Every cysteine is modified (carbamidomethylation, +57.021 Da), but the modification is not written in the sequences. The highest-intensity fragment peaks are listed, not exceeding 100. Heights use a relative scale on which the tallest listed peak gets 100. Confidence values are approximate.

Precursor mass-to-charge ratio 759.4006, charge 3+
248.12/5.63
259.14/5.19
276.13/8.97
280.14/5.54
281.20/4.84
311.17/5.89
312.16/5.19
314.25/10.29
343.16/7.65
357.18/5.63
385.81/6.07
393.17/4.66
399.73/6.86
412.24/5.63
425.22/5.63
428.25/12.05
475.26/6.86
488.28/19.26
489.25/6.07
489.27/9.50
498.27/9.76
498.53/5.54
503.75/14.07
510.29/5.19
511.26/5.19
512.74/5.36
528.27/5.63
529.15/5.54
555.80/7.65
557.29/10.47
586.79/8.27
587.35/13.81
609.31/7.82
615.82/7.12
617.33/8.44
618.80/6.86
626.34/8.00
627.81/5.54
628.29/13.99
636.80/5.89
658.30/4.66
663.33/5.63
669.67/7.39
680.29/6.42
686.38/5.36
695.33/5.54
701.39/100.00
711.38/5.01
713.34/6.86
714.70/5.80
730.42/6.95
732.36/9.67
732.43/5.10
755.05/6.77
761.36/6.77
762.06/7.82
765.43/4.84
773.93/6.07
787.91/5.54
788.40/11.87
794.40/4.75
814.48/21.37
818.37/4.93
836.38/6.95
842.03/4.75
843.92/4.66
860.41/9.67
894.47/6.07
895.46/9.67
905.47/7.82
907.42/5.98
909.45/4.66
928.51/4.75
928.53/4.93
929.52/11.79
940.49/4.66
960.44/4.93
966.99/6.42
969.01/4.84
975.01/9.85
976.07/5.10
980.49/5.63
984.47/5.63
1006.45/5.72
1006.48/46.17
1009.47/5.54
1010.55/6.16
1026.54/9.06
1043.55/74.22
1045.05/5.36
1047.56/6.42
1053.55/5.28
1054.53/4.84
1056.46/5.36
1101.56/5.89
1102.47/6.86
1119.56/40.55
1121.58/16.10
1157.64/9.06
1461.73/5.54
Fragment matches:
488.28  y5
587.35  y6 +V
701.39  y7 +N
814.48  y8 +I
928.53  y9 +N
1043.55  y10 +D
975.01  y18++
428.25  b5
557.29  b6 +E
1006.48  b10
1119.56  b11 +L
1461.73  b14 +IDN
713.34  b8-H2O
860.41  b9-H2O
1101.56  b11-H2O
276.13  FQ internal
Proposed sequence: VAGVTESSFQLIDNINVGGQVK as its M+1 isotope
Estimated confidence: 0.90
Modifications: none
Molecular formula: C99H163N27O34
Theoretical neutral mass: 2274.1856 Da
Protein match: Lipocalin-like domain-containing protein (SAMN05444388_103242, A0A1M5KWN4)
Precursor neutral mass: 2275.180 Da (M+1 peak)

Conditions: This one is from Flavobacterium johnsoniae. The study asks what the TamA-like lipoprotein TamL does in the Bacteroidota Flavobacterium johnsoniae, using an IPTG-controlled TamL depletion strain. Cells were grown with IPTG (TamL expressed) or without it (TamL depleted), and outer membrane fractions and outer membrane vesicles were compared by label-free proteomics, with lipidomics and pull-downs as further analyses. Recorded for this sample: medium: CYE medium. enzyme=trypsin. MS/MS acquired on timsTOF Pro.